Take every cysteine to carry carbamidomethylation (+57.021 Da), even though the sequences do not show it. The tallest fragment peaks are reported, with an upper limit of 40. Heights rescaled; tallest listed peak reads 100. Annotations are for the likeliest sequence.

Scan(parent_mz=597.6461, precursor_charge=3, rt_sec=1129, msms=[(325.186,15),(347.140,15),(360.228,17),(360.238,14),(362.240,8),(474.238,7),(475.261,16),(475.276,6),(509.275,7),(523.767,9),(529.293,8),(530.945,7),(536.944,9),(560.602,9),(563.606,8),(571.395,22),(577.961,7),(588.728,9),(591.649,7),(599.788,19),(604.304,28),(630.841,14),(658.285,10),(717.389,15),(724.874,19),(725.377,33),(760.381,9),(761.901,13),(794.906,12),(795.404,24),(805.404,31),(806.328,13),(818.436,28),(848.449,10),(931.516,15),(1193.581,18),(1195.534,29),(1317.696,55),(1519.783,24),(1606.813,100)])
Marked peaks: 1606.813 y15+ | 1317.696 y12+ | 725.377 y13++ M+1 | 818.436 y7+ | 604.304 y5+ | 795.404 y15-NH3++ | 1519.783 y14+ | 724.874 y13++ | 475.261 y4+ | 717.389 y6+ | 931.516 y8+ | 347.140 int. SAMG | 325.186 b4-H2O+ | 630.841 y11++ | 360.238 y3+ | 794.906 y15-H2O++ | 760.381 y14++ | 474.238 b5+ | 591.649 parent-H2O+++
Possible sequences:
- ALSAMGIDTLTLEN[+0.9840]GRK, probability 90%
Error: -4.4 ppm | Protein: Cycloartenol synthase-like protein (Amuc_0525, B2UNZ3) | Protein's organism: Akkermansia muciniphila

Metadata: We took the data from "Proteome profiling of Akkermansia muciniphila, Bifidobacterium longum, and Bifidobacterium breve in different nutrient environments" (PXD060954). Taxonomy: Akkermansia muciniphila ATCC BAA-835. Protein cleavage by trypsin. The measurements were made on timsTOF Pro.